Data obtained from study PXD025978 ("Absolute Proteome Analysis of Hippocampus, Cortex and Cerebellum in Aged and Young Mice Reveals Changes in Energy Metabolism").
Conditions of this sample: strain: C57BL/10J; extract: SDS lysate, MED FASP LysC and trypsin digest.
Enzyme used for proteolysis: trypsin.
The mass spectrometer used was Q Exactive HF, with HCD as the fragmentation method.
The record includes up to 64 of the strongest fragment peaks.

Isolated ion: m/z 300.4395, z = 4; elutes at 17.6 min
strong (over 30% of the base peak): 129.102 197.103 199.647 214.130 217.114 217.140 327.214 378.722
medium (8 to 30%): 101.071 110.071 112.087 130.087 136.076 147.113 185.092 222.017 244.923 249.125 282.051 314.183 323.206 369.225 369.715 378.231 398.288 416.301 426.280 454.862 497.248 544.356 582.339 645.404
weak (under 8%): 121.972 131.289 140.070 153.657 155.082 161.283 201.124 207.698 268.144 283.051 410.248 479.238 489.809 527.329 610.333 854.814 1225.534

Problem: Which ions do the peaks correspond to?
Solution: y1 +K 147.113 | y3 +RL 416.301 | y4 +Q 544.356 | y5 +T 645.404 | y5²⁺ 323.206 | b2 +GR 214.130 | b3 +L 327.214 | b4 +V 426.280 | y1-H2O 129.102 | y1-NH3 130.087 | y3-H2O 398.288 | y4-NH3 527.329 | y6-H2O²⁺ 378.231 | y6-NH3²⁺ 378.722 | b2-NH3 197.103 | Imm-Q 101.071 | Imm-R-NH3 112.087

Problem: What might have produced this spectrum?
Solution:
#1 GRLVQTQRLK | confident, 99%

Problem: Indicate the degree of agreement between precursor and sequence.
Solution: Expected m/z 300.4399; deviation -1.4 ppm.

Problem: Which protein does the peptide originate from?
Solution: V-type proton ATPase subunit E 1 (Atp6v1e1, P50518), residues 43 to 52 (not unique: other genes encoding it, 1).

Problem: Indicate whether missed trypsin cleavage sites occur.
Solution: The number of missed sites is 2: after R2 and R8.